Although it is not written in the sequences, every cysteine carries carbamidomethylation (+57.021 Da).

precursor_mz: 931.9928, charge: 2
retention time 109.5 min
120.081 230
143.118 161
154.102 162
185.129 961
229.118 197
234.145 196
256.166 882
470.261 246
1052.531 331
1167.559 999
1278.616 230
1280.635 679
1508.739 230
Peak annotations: 234.145: y2+ | 1052.531: y10+ | 1167.559: y11+ | 1280.635: y12+ | 1508.739: y14+ | 185.129: b2+ | 256.166: b3+ | 470.261: b5+ | 229.118: int(DL) | 120.081: F immonium
Putative IDs:
  LAAVDLLDGDDLASFLSK	good
Modifications: none; Elemental formula: C83H135N19O29; Calculated mass: 1861.9673 Da; Precursor error: +2.0 ppm; Intensity explained: 90%; Bonds covered: 8 of 17; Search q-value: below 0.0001; From protein: ACT domain-containing protein (LOC101264587, A0A3Q7JLU5); Position in protein: 161-178; Protein's organism: Solanum lycopersicum

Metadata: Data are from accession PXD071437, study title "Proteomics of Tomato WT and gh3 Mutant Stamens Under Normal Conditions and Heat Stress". The sample derives from Solanum lycopersicum. Stamens ground, lysed in SDT buffer, FASP tryptic digestion, nano-UPLC coupled to Q Exactive Plus orbitrap mass spectrometer. Conditions of this sample: strain: Micro-Tom; material: stamens from 10 mm floral buds. The proteins had been digested by trypsin.